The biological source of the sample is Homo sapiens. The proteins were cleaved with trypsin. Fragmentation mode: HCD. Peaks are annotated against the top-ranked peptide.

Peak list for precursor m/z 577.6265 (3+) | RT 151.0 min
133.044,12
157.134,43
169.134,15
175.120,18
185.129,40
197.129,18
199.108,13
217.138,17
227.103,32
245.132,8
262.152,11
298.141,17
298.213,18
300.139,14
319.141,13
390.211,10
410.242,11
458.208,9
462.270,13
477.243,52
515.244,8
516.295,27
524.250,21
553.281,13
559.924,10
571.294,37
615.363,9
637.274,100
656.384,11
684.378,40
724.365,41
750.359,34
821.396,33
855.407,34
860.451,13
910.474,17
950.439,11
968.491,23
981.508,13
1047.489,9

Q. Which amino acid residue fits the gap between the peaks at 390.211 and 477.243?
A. The difference is 87.032, which corresponds to serine (S), residue mass 87.032.

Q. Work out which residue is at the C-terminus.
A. R, that is, arginine.

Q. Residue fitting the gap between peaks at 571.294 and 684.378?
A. Here the gap is 113.084, a match for leucine or isoleucine (L/I) with its residue mass of 113.084.

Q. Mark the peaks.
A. imm C(cam) (133.044) | y1 (175.120) | internal PE-CO (199.108) | internal PE (227.103) | y2 (262.152) | internal PEA (298.141) | internal PMA (300.139) | y5++ (319.141) | y3 (390.211) | internal PMASA (458.208) | y4 (477.243) | y9-H2O++ (515.244) | y9++ (524.250) | b6-H2O (553.281) | b6 (571.294) | y5 (637.274) | a7 (656.384) | b7 (684.378) | y6 (750.359) | y7 (821.396) | b9 (910.474) | y8 (950.439) | b10 (981.508) | y9 (1047.489)

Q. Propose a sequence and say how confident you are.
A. LPMASALPEALC[+57.0215]SQSR (prob. 0.99)
Probable second peptide in the scan: AIIMFDVTSR (2+), giving b2 (185.129) | b3 (298.213) | y4 (462.270) | y6 (724.365) | y7 (855.407) | y8 (968.491)